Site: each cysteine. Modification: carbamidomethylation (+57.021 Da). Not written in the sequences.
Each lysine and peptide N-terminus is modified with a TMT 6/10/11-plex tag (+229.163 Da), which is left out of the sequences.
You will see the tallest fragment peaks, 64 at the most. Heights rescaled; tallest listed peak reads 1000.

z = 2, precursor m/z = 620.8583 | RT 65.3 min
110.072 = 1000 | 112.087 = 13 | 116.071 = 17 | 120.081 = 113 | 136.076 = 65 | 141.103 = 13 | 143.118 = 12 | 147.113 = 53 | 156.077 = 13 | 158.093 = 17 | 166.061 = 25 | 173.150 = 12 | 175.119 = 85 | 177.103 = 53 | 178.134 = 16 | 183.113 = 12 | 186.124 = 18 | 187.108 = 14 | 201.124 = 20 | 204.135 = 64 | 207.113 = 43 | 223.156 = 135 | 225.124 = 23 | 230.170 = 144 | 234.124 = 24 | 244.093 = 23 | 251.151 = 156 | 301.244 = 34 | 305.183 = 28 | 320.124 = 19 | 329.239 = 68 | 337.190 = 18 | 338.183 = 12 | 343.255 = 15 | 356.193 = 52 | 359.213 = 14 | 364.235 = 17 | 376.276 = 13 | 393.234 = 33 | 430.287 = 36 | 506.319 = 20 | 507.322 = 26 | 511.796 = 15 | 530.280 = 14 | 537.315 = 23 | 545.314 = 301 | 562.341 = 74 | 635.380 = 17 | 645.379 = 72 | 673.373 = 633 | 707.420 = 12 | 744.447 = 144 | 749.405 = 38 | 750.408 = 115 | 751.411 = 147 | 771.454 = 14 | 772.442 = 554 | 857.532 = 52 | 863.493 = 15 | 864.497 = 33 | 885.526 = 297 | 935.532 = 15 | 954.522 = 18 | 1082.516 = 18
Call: VTDQVLHLS (99%)
Modified residues: only the fixed ones
Calculated monoisotopic mass: 1239.7026 Da
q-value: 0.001
Species: Drosophila melanogaster
Neutral mass: 1239.702 Da
Order not shown by the fragments: L8-S9
Peak assignments:
110.072 imm H
201.124 y2-H2O
223.156 internal-LH-CO
230.170 tag ion
244.093 internal-DQ
251.151 internal-LH
301.244 a1
329.239 b1
338.183 y3-H2O
356.193 y3
364.235 internal-LHL
430.287 b2
511.796 b7++
545.314 b3
645.379 a4
673.373 b4
744.447 a5
772.442 b5
857.532 a6
885.526 b6

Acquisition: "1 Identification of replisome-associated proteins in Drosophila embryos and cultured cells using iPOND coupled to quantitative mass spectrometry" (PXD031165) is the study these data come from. Source organism: Drosophila melanogaster. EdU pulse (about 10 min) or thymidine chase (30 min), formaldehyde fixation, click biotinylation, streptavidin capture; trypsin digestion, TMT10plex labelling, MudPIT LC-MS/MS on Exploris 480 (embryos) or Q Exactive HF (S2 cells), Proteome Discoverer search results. Recorded for this sample: extract: iPOND streptavidin pull-down of EdU-labelled nascent chromatin; multiplexed conditions: EdU pulse and thymidine chase replicates. The sample was digested using trypsin. The fragmentation method was HCD.